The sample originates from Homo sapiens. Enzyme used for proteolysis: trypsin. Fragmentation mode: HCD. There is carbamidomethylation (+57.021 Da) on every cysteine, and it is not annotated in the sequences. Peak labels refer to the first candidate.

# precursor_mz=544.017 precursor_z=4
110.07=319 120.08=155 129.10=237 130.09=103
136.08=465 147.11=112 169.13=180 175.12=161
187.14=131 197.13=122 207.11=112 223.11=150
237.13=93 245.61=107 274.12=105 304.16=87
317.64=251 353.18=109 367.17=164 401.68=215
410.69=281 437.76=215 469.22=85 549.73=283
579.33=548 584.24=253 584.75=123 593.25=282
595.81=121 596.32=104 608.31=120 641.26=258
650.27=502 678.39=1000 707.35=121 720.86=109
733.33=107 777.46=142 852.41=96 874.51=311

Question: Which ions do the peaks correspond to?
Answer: 175.12 [y1], 304.16 [y2], 579.33 [y4], 678.39 [y5], 777.46 [y6], 874.51 [y7], 437.76 [y7(2+)], 595.81 [y10(2+)], 720.86 [y12(2+)], 245.61 [b4(2+)], 274.12 [b5(2+)], 317.64 [b6(2+)], 733.33 [b7], 367.17 [b7(2+)], 410.69 [b8(2+)], 549.73 [b10(2+)], 593.25 [b11(2+)], 650.27 [b12(2+)], 401.68 [b8-H2O(2+)], 584.24 [b11-H2O(2+)], 641.26 [b12-H2O(2+)], 169.13 [internal PV-CO], 197.13 [internal PV], 110.07 [Imm-H], 120.08 [Imm-F], 136.08 [Imm-Y]

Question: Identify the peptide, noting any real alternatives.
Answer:
* HSQHGSVSYN(deam)SNPVVFKER: high

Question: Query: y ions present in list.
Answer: y1, y2, y4, y5, y6, y7, y10 and y12.

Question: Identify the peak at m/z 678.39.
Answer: The m/z 678.39 peak is y5, meaning the last 5 residues (VFKER), charge 1+.

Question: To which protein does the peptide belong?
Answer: Filaggrin (FLG, P20930), residues 3993 to 4011.

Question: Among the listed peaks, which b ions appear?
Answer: b4, b5, b6, b7, b8, b10, b11 and b12.